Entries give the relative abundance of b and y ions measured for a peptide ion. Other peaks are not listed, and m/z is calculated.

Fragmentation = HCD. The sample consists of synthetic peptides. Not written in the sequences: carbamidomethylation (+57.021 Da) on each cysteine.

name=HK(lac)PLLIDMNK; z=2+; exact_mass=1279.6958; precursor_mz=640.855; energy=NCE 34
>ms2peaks
{338.182, 999} b2+, {943.528, 696} y8+, {507.223, 178} y4+, {147.113, 166} y1+, {392.196, 129} y3+
{261.156, 125} y2+, {620.307, 95} y5+, {889.514, 86} b7+, {661.403, 84} b5+, {733.391, 63} y6+
{548.319, 55} b4+, {331.205, 52} b5++, {1143.644, 50} y9+, {774.487, 34} b6+, {1134.598, 31} b9+
{1020.555, 27} b8+, {846.475, 24} y7+, {367.199, 22} y6++

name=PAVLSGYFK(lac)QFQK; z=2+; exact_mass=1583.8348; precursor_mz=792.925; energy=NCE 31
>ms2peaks
{169.097, 999} b2+, {268.166, 590} b3+, {1317.684, 213} y10+, {1204.600, 191} y9+, {1117.568, 178} y8+
{147.113, 157} y1+, {381.250, 100} b4+, {550.298, 93} y4+, {750.414, 92} y5+, {422.240, 59} y3+
{1060.546, 53} y7+, {897.483, 52} y6+, {1416.752, 36} y11+, {525.303, 36} b6+, {688.366, 30} b7+
{835.435, 30} b8+, {468.282, 26} b5+, {275.171, 16} y2+, {1487.789, 13} y12+, {655.843, 8} b11++
{1035.551, 6} b9+, {744.398, 3} y12++

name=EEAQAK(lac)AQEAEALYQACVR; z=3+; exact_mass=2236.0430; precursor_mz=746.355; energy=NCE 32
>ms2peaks
{729.341, 999} b6+, {259.092, 927} b2+, {529.225, 918} b5+, {175.119, 823} y1+, {800.378, 668} b7+
{629.283, 424} b11++, {274.187, 266} y2+, {928.437, 250} b8+, {1128.517, 192} b10+, {1057.480, 165} b9+
{909.461, 126} y7+, {655.314, 100} y11++, {1328.596, 97} b12+, {365.174, 93} b6++, {458.188, 81} b4+
{505.255, 72} y4+, {854.920, 71} y14++, {490.753, 41} y8++, {1257.559, 35} b11+, {980.498, 34} y8+
{464.722, 26} b8++, {564.762, 17} b10++

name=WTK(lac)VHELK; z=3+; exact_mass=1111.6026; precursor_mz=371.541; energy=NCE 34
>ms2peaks
{147.113, 999} y1+, {526.298, 826} y4+, {625.367, 683} y5+, {260.197, 575} y2+, {389.239, 392} y3+
{825.483, 193} y6+, {263.653, 127} y4++, {413.245, 118} y6++, {313.187, 65} y5++, {463.769, 58} y7++
{288.134, 39} b2+, {724.378, 12} b5+, {488.250, 9} b3+

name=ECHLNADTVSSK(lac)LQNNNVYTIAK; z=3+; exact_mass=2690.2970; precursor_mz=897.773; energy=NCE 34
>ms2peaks
{218.150, 999} y2+, {1036.542, 821} y9+, {595.345, 819} y5+, {1164.601, 678} y10+, {432.282, 641} y4+
{1277.685, 558} y11+, {147.113, 500} y1+, {331.234, 399} y3+, {922.499, 352} y8+, {808.456, 229} y7+
{298.176, 221} y5++, {694.413, 190} y6+, {1019.526, 155} y18++, {639.346, 97} y11++, {1651.865, 76} y14+
{1564.833, 57} y13+, {1477.801, 46} y12+